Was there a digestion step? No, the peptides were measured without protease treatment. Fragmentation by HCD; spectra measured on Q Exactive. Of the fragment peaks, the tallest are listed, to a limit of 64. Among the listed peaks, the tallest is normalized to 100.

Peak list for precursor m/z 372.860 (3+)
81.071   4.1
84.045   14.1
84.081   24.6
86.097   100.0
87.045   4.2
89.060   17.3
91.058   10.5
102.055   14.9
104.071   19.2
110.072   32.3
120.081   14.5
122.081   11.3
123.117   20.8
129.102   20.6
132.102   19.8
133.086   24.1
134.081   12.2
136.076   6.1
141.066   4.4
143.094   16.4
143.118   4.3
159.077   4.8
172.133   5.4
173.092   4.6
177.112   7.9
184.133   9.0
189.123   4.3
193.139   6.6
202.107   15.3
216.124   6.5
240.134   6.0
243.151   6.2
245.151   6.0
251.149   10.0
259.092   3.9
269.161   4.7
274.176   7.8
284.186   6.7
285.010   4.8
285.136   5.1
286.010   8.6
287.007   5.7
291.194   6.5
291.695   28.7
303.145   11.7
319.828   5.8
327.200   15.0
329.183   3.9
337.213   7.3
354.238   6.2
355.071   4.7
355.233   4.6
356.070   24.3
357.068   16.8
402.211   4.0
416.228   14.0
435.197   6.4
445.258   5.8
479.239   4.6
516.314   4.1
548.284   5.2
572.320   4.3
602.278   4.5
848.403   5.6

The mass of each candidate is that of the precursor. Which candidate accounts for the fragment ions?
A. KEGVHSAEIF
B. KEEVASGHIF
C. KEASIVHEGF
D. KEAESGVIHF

Option D. The number of matched b and y ions is 0 for A, 1 for B, 1 for C and 5 for D.

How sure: 0.99
Peak annotations: E-H2O immonium = 84.045; K-NH3 immonium = 84.081; L/I immonium = 86.097; E immonium = 102.055; H immonium = 110.072; F immonium = 120.081; b2-H2O = 240.134; y2-H2O = 285.136; y2 = 303.145; b3 = 329.183; y3 = 416.228; y5 = 572.320; b6 = 602.278